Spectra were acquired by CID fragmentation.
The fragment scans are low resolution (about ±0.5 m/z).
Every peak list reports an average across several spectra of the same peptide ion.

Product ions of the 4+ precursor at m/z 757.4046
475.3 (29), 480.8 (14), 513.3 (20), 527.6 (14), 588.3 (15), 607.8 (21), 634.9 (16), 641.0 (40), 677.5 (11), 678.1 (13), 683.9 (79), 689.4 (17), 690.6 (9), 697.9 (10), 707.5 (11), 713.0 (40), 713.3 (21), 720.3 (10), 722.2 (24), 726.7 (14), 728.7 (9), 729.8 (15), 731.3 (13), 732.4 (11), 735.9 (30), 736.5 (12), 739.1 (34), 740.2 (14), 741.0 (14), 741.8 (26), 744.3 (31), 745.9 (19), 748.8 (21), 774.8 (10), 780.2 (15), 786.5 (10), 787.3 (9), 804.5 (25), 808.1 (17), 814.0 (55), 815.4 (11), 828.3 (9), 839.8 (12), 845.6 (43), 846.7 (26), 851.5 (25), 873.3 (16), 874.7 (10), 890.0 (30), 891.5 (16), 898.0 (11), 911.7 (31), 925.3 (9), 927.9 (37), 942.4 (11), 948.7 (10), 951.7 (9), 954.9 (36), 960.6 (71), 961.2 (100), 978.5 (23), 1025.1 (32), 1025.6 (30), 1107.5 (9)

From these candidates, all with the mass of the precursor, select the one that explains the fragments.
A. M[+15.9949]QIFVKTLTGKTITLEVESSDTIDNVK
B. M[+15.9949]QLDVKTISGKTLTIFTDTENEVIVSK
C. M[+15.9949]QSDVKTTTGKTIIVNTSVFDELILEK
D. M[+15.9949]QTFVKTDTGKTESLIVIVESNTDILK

The answer is A.

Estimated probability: 0.99
Fragment assignments:
* 475.3 = y4
* 588.3 = y5
* 641.0 = b17^3+
* 683.9 = b18^3+
* 689.4 = y6
* 690.6 = y6 13C
* 713.0 = b19^3+
* 804.5 = y7
* 814.0 = b22^3+
* 891.5 = y8
* 927.9 = b25^3+
* 978.5 = y9
* 1025.1 = b18^2+
* 1107.5 = y10